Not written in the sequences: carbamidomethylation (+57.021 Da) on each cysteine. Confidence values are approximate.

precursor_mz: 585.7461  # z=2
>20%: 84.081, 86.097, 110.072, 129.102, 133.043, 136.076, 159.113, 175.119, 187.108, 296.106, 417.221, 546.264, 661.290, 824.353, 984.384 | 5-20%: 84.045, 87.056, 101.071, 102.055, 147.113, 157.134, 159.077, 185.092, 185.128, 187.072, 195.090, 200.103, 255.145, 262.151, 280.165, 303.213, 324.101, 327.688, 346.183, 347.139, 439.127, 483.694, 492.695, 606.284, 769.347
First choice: SVCYDEAGNR
Reliability: confident, 99%
PTMs: only the fixed ones | Chemical formula: C46H71N15O19S | Mass error: +0.4 ppm | Bond coverage: 7 of 9 | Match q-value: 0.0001 | From protein: ornithine carbamoyltransferase (GL50803_0010311, E2RTT6) | Organism: Giardia intestinalis | Measured neutral mass: 1169.478 Da
Peaks accounted for: imm(E-H2O) 84.045 | imm(N) 87.056 | imm(E) 102.055 | imm(C(cam)) 133.043 | imm(Y) 136.076 | a2 159.113 | y1 175.119 | b2 187.108 | CY-CO internal 296.106 | CY internal 324.101 | y3 346.183 | b3 347.139 | y4 417.221 | CYD internal 439.127 | y8-H2O 2+ 483.694 | y8 2+ 492.695 | y5 546.264 | y6 661.290 | y7 824.353 | y8 984.384

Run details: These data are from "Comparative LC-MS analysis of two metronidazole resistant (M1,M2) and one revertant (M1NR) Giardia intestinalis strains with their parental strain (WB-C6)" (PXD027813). Source species: Giardia lamblia ATCC 50803. Proteomic comparison of two UV-mutagenesis-derived, in vitro selected metronidazole-resistant Giardia intestinalis lines (M1, M2) and a spontaneous sensitive revertant (M1NR) with their parental line WB-C6, to find changes underlying metronidazole resistance. Four replicates per line were grown without metronidazole; M1 was also grown with 20 µM metronidazole. Recorded for this sample: material: trophozoite cells; medium: TYI-S-33; strain: WB-C6; genotype: parental, metronidazole sensitive. The digest was prepared with trypsin. Acquired on Q Exactive Plus with HCD.